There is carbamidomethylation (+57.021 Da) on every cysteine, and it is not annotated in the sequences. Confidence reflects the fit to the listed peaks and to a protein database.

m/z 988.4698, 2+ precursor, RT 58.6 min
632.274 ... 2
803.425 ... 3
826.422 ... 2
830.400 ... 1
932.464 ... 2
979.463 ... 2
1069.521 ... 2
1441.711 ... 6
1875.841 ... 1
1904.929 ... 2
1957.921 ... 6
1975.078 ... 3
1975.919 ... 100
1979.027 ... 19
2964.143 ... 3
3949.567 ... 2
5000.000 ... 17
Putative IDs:
- LGMQSDQFHEDLTDIAR | 0.90
Modified residues: none
Calculated mass: 1974.9105 Da
Explained intensity: 64%
Cleavages seen: 4 of 16
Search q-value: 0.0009
Residues whose order the peaks leave open: L1-D6, Q7-F8, D11-R17
Labelled peaks:
632.274 ... 2 = b6
803.425 ... 3 = y7
826.422 ... 2 = n/a
830.400 ... 1 = n/a
932.464 ... 2 = y8
979.463 ... 2 = p-H2O++
1069.521 ... 2 = y9
1441.711 ... 6 = n/a
1875.841 ... 1 = n/a
1904.929 ... 2 = n/a
1957.921 ... 6 = n/a
1975.078 ... 3 = n/a
1975.919 ... 100 = p
1979.027 ... 19 = n/a
2964.143 ... 3 = n/a
3949.567 ... 2 = n/a
5000.000 ... 17 = n/a

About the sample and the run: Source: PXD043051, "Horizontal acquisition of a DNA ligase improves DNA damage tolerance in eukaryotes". Sample origin: Adineta vaga. Recorded for this sample: material: whole animal soluble protein extract. The enzyme used for digestion was trypsin. Recorded on timsTOF Pro.